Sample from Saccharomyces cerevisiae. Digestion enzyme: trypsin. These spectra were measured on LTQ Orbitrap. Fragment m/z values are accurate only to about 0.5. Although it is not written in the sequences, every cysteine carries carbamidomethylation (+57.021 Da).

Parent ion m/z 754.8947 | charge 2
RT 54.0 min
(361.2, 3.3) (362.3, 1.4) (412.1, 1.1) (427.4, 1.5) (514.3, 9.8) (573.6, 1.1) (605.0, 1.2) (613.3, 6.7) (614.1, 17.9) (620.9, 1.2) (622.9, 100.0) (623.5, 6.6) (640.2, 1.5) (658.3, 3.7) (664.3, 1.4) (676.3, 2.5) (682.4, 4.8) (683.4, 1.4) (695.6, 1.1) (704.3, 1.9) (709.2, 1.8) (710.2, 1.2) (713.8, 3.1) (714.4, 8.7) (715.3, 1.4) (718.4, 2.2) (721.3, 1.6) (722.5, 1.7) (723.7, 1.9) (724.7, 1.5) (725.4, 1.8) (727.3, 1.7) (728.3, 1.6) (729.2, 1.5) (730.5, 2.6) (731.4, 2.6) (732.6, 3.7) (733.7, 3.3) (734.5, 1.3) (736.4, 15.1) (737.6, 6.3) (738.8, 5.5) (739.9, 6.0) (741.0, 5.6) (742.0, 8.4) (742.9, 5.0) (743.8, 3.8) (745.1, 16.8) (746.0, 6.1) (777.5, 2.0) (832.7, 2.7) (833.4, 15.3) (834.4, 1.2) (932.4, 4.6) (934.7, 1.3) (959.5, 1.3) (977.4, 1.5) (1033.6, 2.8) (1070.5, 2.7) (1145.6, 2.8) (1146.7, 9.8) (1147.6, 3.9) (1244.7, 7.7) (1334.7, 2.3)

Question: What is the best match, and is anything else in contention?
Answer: TYPNTVLTVSHDR(+6)
Assignment confidence: 0.98

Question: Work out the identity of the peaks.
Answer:
- y11++, 622.9
- y11-H2O++, 614.1
- y7, 833.4
- y11, 1244.7
- y8, 932.4
- b6-H2O, 658.3
- y9, 1033.6
- b6, 676.3
- y7 13C, 834.4

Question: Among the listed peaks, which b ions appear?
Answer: b6.

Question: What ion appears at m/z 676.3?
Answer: The peak at m/z 676.3 belongs to b6, i.e. the first 6 residues (TYPNTV), charge 1+.

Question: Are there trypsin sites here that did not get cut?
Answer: Zero.

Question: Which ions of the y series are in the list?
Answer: y7, y8, y9 and y11.